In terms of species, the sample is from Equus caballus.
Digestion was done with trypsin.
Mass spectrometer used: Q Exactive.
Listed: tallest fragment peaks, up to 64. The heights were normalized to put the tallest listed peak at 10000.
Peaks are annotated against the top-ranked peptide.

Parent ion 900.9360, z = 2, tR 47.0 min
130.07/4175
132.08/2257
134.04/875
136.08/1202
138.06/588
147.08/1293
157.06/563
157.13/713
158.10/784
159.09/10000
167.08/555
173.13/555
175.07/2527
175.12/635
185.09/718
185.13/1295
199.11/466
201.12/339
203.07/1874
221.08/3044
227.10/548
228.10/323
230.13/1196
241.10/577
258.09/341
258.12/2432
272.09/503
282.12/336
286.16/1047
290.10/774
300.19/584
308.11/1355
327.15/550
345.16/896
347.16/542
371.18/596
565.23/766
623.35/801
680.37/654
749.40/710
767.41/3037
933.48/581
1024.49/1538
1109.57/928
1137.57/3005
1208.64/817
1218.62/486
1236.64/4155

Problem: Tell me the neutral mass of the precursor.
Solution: Evaluating 2 × (m/z − 1.00728) gives 1799.857 Da.

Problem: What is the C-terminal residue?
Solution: D, that is, aspartate.

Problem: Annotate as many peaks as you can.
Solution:
134.04: y1
221.08: y2
308.11: y3
565.23: y5
185.13: b2
623.35: b6
680.37: b7
767.41: b8
1024.49: b10
1137.57: b11
1236.64: b12
203.07: y2-H2O
290.10: y3-H2O
749.40: b8-H2O
1218.62: b12-H2O
157.13: a2
1109.57: a11
1208.64: a12
147.08: int SS-CO
157.06: int SS-H2O
167.08: int SP-H2O
173.13: int VT-CO
175.07: int SS
185.09: int SP
201.12: int VT
230.13: int WA-CO
258.09: int PC[Carbamidomethyl]
258.12: int WA
282.12: int HGS
286.16: int VW
327.15: int WAS-H2O
345.16: int WAS
371.18: int PC[Carbamidomethyl]L
159.09: W immonium

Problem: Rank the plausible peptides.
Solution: LAVTTHGSPC[Carbamidomethyl]LVWASSD
Confidence: 99%

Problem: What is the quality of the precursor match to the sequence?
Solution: The computed m/z is 900.9329; the error is therefore +3.4 ppm.

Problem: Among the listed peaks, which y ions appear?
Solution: y1, y2, y3 and y5.

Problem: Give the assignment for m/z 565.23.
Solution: m/z 565.23: y5, the last 5 residues (WASSD), charge 1+.

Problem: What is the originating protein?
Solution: Prothrombin (F2, F7BFJ1), residues 225 to 241.